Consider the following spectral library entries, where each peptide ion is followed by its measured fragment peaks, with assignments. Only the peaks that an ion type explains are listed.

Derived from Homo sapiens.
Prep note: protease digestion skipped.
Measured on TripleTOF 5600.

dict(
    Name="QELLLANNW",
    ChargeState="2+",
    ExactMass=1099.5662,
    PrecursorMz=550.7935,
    mzs=[371.196, 159.092, 258.110, 205.098, 240.099, 353.181, 484.277, 302.114, 467.251, 227.174, 230.113, 87.057, 319.141, 466.273, 199.183, 600.283, 580.341, 186.087, 487.198, 597.358, 416.152, 782.436, 879.462, 229.095, 241.084, 650.382, 579.355, 356.217, 668.411],
    intensities=[1000, 986, 792, 633, 619, 587, 518, 487, 391, 352, 347, 342, 340, 318, 274, 264, 240, 213, 195, 192, 163, 143, 139, 137, 132, 130, 123, 122, 120],
    annotation=["b3", "W immonium", "b2", "y1", "b2-H2O", "b3-H2O", "b4", "y2-NH3", "b4-NH3", "internal LL", "a2", "N immonium", "y2", "b4-H2O", "internal LL-CO", "y5-NH3", "b5-NH3", "internal AN", "y4-NH3", "b5", "y3-NH3", "b7", "b8-NH3", "internal NN", "b2-NH3", "b6-H2O", "b5-H2O", "internal ELL", "b6"]
)
ID confidence: very high, 99%